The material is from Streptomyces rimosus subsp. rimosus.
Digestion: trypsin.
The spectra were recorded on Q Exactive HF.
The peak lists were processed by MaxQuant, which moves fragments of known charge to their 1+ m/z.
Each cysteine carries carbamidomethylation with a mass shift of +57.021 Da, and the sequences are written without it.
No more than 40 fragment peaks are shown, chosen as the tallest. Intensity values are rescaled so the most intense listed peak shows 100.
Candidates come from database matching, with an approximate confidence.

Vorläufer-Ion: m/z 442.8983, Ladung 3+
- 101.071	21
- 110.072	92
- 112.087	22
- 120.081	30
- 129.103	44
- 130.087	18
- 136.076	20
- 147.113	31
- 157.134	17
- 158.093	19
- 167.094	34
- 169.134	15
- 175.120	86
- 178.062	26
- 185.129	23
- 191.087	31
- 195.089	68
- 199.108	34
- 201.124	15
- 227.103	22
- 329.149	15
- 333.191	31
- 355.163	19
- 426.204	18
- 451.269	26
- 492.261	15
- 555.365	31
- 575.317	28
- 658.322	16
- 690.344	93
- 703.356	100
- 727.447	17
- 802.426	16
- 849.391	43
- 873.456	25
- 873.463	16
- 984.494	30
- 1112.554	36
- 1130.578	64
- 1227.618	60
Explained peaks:
y1 175.120
y3 451.269
y5 703.356
y6 802.426
y7 873.456
y10 1227.618
y1-NH3 158.093
y8-NH3 984.494
y8-H2O++ 492.261
y9-H2O 1112.554
a2 169.134
internal PE-CO 199.108
internal PE 227.103
internal EQA 329.149
internal PEQ 355.163
imm(Q) 101.071
imm(H) 110.072
imm(R-NH3) 112.087
imm(Y) 136.076
Candidate: VPEQAVHDYLR
Estimated probability: 99%
Mods: none
Monoisotopic mass: 1325.6728 Da
Mass error: +0.2 ppm
Explained intensity: 49%
Cleavages seen: 6 of 10
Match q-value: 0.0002
Source protein: Helix-turn-helix domain protein (SRIMR7_21420, A0ABY3Z307)
Protein positions: 50-60
Organism: Streptomyces rimosus